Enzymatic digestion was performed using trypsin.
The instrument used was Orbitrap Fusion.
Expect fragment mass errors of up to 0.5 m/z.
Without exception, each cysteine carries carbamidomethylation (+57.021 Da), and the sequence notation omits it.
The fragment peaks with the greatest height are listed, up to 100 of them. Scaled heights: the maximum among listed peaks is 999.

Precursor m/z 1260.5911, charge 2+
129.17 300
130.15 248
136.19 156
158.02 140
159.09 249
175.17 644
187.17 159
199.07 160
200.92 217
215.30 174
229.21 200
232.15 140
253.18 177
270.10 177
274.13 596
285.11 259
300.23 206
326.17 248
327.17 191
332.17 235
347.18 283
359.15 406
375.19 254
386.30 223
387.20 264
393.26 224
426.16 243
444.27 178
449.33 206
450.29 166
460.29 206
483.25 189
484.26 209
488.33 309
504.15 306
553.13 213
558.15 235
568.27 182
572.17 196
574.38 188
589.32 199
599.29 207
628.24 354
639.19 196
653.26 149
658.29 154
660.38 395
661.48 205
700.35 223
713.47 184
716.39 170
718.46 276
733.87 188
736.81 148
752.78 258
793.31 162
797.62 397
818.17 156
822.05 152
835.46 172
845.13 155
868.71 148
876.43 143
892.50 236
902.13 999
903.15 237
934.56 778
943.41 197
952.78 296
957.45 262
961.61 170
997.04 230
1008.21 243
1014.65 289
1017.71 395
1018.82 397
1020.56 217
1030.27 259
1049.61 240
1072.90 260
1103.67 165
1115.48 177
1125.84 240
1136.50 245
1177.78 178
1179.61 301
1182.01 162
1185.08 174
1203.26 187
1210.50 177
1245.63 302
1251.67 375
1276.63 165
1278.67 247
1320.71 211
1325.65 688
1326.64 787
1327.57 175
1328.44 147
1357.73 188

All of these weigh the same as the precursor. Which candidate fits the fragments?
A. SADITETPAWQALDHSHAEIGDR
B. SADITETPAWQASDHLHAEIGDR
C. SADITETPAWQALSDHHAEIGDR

C, which is SADITETPAWQALSDHHAEIGDR. Number of matched b and y ions: 18 for A, 17 for B and 20 for C.

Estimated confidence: 99%
Peak labels: 175.17 [y_1], 347.18 [y_3], 460.29 [y_4], 589.32 [y_5], 660.38 [y_6], 797.62 [y_7], 934.56 [y_8], 1049.61 [y_9], 1136.50 [y_10], 1320.71 [y_12], 818.17 [y_14(2+)], 902.13 [y_16(2+)], 274.13 [b_3], 387.20 [b_4], 488.33 [b_5], 718.46 [b_7], 599.29 [b_6-H2O], 700.35 [b_7-H2O], 1251.67 [precursor-H2O(2+)], 661.48 [y_6+i]